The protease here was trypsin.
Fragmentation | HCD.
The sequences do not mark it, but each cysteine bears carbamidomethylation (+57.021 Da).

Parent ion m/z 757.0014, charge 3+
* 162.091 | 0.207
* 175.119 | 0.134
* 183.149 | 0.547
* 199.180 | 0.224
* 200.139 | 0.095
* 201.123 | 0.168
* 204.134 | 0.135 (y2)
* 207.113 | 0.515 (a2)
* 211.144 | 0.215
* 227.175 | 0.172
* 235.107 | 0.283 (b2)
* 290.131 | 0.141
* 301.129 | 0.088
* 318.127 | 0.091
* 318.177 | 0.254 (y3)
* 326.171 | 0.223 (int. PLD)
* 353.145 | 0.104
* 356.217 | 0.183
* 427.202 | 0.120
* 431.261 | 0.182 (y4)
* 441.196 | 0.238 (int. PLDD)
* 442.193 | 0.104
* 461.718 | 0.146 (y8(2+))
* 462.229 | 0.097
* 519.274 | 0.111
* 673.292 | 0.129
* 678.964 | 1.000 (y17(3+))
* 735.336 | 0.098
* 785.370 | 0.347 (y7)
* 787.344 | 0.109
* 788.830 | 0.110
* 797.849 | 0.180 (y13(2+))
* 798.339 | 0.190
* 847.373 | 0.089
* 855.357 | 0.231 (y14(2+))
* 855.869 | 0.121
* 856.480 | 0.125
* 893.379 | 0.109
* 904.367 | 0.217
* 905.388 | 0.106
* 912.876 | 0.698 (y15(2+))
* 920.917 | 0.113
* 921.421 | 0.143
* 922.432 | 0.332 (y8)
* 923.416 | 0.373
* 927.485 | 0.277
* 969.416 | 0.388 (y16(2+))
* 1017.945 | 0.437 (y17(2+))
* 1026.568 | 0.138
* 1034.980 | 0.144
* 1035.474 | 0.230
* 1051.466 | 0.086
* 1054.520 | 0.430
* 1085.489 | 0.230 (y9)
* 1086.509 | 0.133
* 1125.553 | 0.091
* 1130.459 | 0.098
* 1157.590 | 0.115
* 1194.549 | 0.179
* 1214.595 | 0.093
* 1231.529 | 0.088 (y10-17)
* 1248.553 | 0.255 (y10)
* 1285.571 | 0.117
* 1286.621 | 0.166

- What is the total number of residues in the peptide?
  19 residues.

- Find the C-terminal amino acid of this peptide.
  Lysine (K).

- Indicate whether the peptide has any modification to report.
  Modifications to report: none.

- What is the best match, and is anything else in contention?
  FSPLDDCSVYYHGCHLNGK
Chance of being right: 99%
Looks chimeric with: LLEMVATHVGSVEK/2 at m/z 756.91, with 227.175 [b2], 356.217 [b3], 519.274 [y5], 927.485 [y9], 1157.590 [y11]